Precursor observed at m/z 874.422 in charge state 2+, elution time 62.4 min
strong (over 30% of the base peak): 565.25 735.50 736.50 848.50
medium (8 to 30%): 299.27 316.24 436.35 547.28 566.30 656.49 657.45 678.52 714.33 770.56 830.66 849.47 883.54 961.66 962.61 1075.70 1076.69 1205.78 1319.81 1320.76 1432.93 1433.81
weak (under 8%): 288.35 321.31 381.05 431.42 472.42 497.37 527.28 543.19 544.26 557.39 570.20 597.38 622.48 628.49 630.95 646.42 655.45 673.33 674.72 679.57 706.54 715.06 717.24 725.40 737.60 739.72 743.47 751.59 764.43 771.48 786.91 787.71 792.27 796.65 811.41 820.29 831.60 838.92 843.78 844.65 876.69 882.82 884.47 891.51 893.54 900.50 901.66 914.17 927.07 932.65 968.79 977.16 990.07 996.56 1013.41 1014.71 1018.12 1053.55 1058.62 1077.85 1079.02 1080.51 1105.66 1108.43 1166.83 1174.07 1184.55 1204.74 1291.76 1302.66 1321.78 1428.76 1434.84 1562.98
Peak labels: 321.31 y3+ +SSK | 436.35 y4+ +D | 565.25 y5+ +E | 678.52 y6+ +L | 735.50 y7+ +G | 848.50 y8+ +L | 961.66 y9+ +I | 1075.70 y10+ +N | 1204.74 y11+ +E | 1319.81 y12+ +D | 1432.93 y13+ +I | 316.24 b2+ +WE | 673.33 b5+ +IDE | 900.50 b7+ +NI | 547.28 y5-H2O+ | 1058.62 y10-NH3+ | 299.27 b2-NH3+ | 655.45 b5-H2O+ | 770.56 b6-NH3+ | 883.54 b7-NH3+ | 996.56 b8-NH3+ | 1053.55 b9-NH3+ | 288.35 a2+ | 566.30 y5+ isotope | 679.57 y6+ isotope | 736.50 y7+ isotope | 771.48 b6-NH3+ isotope | 849.47 y8+ isotope | 884.47 b7-NH3+ isotope | 901.66 b7+ isotope | 962.61 y9+ isotope | 1076.69 y10+ isotope | 1433.81 y13+ isotope
Best candidate: WEIDENILGLEDSSK
Probability: 0.99
Competing matches: nothing close
PTMs: none
Monoisotopic mass: 1746.8312 Da
Matched intensity: 59%
Cleavages seen: 11 of 14
Species: Drosophila melanogaster
Stretches of unproven order: W1-E2, S13-K15

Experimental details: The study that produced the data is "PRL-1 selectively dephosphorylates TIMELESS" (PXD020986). Sample origin: Drosophila melanogaster. The digestion used trypsin. Tandem mass spectra were obtained on LTQ Orbitrap Elite by means of CID fragmentation. Fragment masses are of low resolution, good to about 0.5 m/z.